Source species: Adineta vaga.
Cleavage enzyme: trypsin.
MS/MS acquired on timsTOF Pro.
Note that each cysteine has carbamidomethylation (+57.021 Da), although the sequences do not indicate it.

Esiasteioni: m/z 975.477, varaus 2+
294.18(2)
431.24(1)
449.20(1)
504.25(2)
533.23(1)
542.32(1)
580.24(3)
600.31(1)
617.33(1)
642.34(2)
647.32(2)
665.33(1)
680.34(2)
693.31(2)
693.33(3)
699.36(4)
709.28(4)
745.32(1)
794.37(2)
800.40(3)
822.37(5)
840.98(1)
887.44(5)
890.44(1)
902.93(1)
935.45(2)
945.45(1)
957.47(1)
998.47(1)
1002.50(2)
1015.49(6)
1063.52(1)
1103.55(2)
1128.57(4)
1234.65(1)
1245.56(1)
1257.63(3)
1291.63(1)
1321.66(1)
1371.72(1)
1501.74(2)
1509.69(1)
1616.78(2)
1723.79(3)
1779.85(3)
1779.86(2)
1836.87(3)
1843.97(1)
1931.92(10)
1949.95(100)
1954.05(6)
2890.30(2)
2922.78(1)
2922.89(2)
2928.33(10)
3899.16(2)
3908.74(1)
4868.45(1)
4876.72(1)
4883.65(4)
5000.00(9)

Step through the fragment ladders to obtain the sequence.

The neutral mass of the precursor (m/z 975.477, 2+) is 1948.939 Da.

y ladder as read from the C-terminus, with water plus a proton (19.018) as the base:
y2 294.18: +275.16 = tentatively F + K, order unknown
y3 431.24: +137.06 = H
y5 642.34: +211.10 = tentatively N + P, order unknown
y6 699.36: +57.02 = G
y7 800.40: +101.04 = T
y8 887.44: +87.04 = S
y9 1015.49: +128.05 = Q
y10 1128.57: +113.08 = L/I
y11 1257.63: +129.06 = E
y13 1501.74: +244.11 = tentatively F + P, or L/I + M, order unknown
y14 1616.78: +115.04 = D
y15 1779.85: +163.07 = Y
y16 1836.87: +57.02 = G
Step from the last y ion to MH+: 113.08 = L/I

b ladder, starting at 1.007 for a proton, read from the N-terminus:
b(n) 449.20: +448.19 = a gap of unknown composition
b(n) 580.24: +131.04 = M
b(n) 693.33: +113.09 = L/I
b(n) 822.37: +129.04 = E
b(n) 935.45: +113.08 = L/I
b(n) 1063.52: +128.07 = Q

Combined: LGYDMLELQSTG[211.10]H[275.16]. These steps give only the mass of each gap. L = Leu or Ile.

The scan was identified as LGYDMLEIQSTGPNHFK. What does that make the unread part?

211.10 Da is PN, whose residues add up to 211.096.
275.16 Da is FK, whose residues add up to 275.163.
Its calculated mass is 1948.935 Da, and the precursor gives 1948.939.

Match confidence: very high
Fragment ions: 294.18: y2, 431.24: y3, 642.34: y5, 699.36: y6, 800.40: y7, 887.44: y8, 1015.49: y9, 1128.57: y10, 1257.63: y11, 1501.74: y13, 1616.78: y14, 1779.85: y15, 1836.87: y16, 449.20: b4, 580.24: b5, 693.33: b6, 822.37: b7, 935.45: b8, 1063.52: b9, 998.47: y9-NH3, 665.33: a6, 794.37: a7, 1949.95: prec